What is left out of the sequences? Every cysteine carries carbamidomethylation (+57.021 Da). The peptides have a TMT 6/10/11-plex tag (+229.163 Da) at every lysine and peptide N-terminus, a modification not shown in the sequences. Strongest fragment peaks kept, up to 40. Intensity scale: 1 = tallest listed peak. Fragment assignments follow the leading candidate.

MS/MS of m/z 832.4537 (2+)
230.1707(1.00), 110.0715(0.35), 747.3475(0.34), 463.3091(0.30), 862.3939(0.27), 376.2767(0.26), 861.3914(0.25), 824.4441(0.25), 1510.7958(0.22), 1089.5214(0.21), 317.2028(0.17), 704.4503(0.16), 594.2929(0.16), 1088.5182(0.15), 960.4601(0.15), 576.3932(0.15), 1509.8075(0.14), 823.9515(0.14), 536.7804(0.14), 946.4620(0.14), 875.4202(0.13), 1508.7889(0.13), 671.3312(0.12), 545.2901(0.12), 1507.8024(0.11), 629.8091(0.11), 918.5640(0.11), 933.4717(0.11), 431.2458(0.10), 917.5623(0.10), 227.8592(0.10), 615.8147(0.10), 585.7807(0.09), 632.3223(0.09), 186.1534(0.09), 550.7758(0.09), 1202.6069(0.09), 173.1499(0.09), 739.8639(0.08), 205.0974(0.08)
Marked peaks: 376.2767 [y(1) +K]; 463.3091 [y(2) +S]; 576.3932 [y(3) +L]; 704.4503 [y(4) +Q]; 917.5623 [y(6) +NV]; 317.2028 [b(1) +S]; 431.2458 [b(2) +N]; 545.2901 [b(3) +N]; 632.3223 [b(4) +S]; 747.3475 [b(5) +D]; 861.3914 [b(6) +N]; 960.4601 [b(7) +V]; 1088.5182 [b(8) +Q]; 230.1707 [intact tag]; 862.3939 [b(6) iso1]; 918.5640 [y(6) iso1]
ID: SNNSDNVQLSK
Conf.: 99%
Mods: only the fixed ones; Formula: C63[13C]8H120N18[15N]2O25; Theoretical neutral mass: 1662.8943 Da; Precursor error: -0.8 ppm; Explained intensity: 53%; Bond coverage: 10 of 10; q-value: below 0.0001; Protein: YTH domain-containing protein 1 (Ythdc1, Q9VZQ1); Protein positions: 261-271; Protein's organism: Drosophila melanogaster; Precursor neutral mass: 1662.893 Da; Residues whose order the peaks leave open: none

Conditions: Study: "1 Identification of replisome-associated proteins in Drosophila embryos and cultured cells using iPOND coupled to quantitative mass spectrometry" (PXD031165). Source species: Drosophila melanogaster. Sample conditions: extract: iPOND streptavidin pull-down of EdU-labelled nascent chromatin; multiplexed conditions: EdU pulse and thymidine chase replicates. For digestion, trypsin was used. The fragments were produced by HCD.